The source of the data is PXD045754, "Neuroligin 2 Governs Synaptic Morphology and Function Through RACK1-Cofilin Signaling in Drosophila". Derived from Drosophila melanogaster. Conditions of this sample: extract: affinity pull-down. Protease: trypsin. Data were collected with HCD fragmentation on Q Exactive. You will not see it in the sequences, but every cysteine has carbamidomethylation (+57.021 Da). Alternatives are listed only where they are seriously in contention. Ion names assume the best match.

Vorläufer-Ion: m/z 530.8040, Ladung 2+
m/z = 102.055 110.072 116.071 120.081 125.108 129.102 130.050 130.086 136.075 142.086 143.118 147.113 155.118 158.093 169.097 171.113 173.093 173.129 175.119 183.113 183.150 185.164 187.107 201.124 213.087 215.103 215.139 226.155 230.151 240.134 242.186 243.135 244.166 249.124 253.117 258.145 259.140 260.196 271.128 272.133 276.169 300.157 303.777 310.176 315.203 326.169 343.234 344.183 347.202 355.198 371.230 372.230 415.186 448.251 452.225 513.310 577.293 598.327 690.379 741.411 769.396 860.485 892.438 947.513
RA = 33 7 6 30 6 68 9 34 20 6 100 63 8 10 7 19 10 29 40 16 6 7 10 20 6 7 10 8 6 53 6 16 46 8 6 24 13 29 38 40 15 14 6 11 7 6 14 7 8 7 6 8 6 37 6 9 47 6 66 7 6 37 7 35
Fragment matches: E immonium at 102.055, y1-NH3 at 158.093, a2 at 173.129, y1 at 175.119, b2-H2O at 183.113, b2 at 201.124, a3 at 230.151, b3-H2O at 240.134, b3 at 258.145, y2-NH3 at 259.140, y2 at 276.169, internal IET-H2O at 326.169, a4 at 343.234, internal IET at 344.183, y3 at 347.202, b4 at 371.230, y4 at 448.251, y5 at 577.293, y6 at 690.379, y8 at 860.485, y9 at 947.513
Match: LSGIIETATR, probability 99%
Mods: none | Formula: C45H81N13O16 | Calculated monoisotopic mass: 1059.5924 Da | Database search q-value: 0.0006 | Measured neutral mass: 1059.593 Da